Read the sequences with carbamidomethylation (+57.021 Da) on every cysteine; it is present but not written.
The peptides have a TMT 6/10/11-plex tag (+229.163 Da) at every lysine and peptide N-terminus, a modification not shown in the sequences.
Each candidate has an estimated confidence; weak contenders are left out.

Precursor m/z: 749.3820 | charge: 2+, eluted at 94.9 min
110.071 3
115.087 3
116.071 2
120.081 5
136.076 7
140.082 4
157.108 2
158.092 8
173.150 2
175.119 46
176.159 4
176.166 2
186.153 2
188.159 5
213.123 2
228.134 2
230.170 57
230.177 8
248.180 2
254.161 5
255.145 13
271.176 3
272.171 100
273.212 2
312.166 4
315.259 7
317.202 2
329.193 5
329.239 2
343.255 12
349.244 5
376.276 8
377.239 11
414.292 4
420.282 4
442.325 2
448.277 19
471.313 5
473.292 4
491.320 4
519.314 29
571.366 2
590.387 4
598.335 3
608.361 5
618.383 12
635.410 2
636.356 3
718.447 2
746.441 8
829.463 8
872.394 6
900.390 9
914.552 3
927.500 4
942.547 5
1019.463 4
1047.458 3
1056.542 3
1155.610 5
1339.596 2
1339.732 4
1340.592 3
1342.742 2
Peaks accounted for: 272.171 y2, 230.170 tag ion, 175.119 y1, 519.314 b3, 448.277 b2, 255.145 y2-17, 618.383 b4, 377.239 b1, 746.441 b5, 158.092 y1-17, 136.076 imm. Y, 349.244 a1, 254.161 y2-18, 120.081 imm. F, 491.320 a3, 590.387 a4, 420.282 a2, 718.447 a5, 228.134 int VQ, 157.108 y1-18
Candidates, best first:
- FAAVQYSDDPR [0.99]
Mods: only the fixed ones
Elemental formula: C64[13C]4H101N16[15N]O21
Backbone bonds with an ion: 7 of 10
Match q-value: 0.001
Protein's organism: Sus scrofa

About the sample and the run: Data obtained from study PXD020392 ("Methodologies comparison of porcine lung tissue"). The sample was prepared from Sus scrofa domesticus. Sample conditions: material: lung tissue; tmt mix: control and hydrogen sulfide inhalation lung samples; fraction: fraction 4. Digested with trypsin. Setup: Orbitrap Fusion Lumos, HCD.